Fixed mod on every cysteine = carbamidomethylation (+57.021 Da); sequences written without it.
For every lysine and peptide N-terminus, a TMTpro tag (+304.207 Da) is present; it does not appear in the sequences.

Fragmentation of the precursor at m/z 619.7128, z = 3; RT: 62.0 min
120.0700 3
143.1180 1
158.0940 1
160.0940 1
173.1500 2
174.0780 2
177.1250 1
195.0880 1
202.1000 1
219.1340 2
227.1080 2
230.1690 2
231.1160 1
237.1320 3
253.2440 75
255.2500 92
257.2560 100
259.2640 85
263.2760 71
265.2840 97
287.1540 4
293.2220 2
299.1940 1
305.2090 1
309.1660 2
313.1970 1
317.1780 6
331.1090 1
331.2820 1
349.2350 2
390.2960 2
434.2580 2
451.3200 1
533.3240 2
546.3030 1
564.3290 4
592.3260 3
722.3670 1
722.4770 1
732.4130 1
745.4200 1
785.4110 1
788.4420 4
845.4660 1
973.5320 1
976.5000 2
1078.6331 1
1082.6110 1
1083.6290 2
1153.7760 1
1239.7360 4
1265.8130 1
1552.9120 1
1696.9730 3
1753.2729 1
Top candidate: EGTPGVEKK
Probability correct: 0.90
Other possibilities: none in contention
Formula: C64[13C]21H144N14[15N]6O24
Explained intensity: 2%
Bonds covered: 4 of 8
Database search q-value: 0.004
Precursor neutral mass: 1856.117 Da
Peaks accounted for: 564.3290 (a3), 592.3260 (b3), 434.2580 (b1), 1265.8130 (y6), 451.3200 (y1), 845.4660 (b6)

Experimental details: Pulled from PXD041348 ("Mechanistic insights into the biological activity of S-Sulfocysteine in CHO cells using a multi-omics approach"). Organism(s): Cricetulus griseus. Sample conditions: run type: fraction series; strain: CHO-K1 GS; material: cells; extract: tryptic peptides, high pH reversed-phase fraction; fraction: fraction 3. Digestion protease: trypsin. Tandem mass spectra were obtained on timsTOF Pro.